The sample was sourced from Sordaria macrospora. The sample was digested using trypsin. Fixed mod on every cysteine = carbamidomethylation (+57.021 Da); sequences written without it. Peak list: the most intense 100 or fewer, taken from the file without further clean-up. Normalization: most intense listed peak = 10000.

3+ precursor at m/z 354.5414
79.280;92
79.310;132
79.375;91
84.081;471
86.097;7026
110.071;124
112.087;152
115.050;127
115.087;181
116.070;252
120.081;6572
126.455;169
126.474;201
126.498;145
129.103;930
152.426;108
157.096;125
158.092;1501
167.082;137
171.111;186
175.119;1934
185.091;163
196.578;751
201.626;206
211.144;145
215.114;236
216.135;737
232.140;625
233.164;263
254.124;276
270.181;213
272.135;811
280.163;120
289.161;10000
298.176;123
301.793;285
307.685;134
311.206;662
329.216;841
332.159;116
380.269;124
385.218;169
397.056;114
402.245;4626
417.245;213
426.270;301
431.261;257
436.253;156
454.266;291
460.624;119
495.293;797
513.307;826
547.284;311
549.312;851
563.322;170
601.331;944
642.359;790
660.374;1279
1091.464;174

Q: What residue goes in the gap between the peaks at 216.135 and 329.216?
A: Delta = 113.081; match: leucine or isoleucine (L/I) (residue mass 113.084).

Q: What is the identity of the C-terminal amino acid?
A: R (arginine).

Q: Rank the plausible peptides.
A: SKLPSFLGGR
Confidence: high, 99%

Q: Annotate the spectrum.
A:
84.081  immonium K-NH3
86.097  immonium L/I
112.087  immonium R-NH3
115.050  internal GG
120.081  immonium F
157.096  internal PS-CO
158.092  y_1-NH3
167.082  internal PS-H2O
171.111  internal LG
175.119  y_1
185.091  internal PS
201.626  y_4²⁺
211.144  internal LP
215.114  y_2-NH3
216.135  b_2
232.140  y_2
272.135  y_3-NH3
280.163  internal LPS-H2O
289.161  y_3
298.176  internal LPS
311.206  b_3-H2O
329.216  b_3
332.159  internal PSF
385.218  y_4-NH3
402.245  y_4
426.270  b_4
495.293  b_5-H2O
513.307  b_5
549.312  y_5
642.359  b_6-H2O
660.374  b_6

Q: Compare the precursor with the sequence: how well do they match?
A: The mass error is -0.5 ppm, as the calculated m/z is 354.5416.

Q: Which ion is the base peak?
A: The ion y_3 gives the peak at m/z 289.161; it corresponds to the last 3 residues (GGR), charge 1+.

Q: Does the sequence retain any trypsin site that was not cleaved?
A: 1, on the C-terminal side of K2.